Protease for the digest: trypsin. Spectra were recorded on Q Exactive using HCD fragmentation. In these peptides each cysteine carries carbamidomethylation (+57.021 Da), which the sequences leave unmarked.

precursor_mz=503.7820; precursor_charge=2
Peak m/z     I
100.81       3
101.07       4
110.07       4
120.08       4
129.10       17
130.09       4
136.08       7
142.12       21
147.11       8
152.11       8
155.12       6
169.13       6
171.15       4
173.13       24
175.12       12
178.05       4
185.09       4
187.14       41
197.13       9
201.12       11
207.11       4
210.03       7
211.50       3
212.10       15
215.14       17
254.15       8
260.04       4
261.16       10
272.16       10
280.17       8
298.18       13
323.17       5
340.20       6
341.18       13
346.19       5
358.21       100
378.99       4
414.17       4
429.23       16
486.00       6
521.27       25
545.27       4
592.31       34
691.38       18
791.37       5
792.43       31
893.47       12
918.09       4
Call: LTTVAYPNK (near certain)
Elemental formula: C46H75N11O14; Bond coverage: 8 of 8; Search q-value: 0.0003; Residues whose order the peaks leave open: none
Peak annotations: 129.10 -> y1-H2O | 130.09 -> y1-NH3 | 136.08 -> Y immonium | 147.11 -> y1 | 173.13 -> int(TV-CO) | 187.14 -> a2 | 197.13 -> b2-H2O | 201.12 -> int(TV) | 212.10 -> int(PN) | 215.14 -> b2 | 254.15 -> int(TVA-H2O) | 261.16 -> y2 | 272.16 -> int(TVA) | 298.18 -> b3-H2O | 340.20 -> y3-H2O | 341.18 -> y3-NH3 | 346.19 -> y6 2+ | 358.21 -> y3 | 521.27 -> y4 | 592.31 -> y5 | 691.38 -> y6 | 792.43 -> y7 | 893.47 -> y8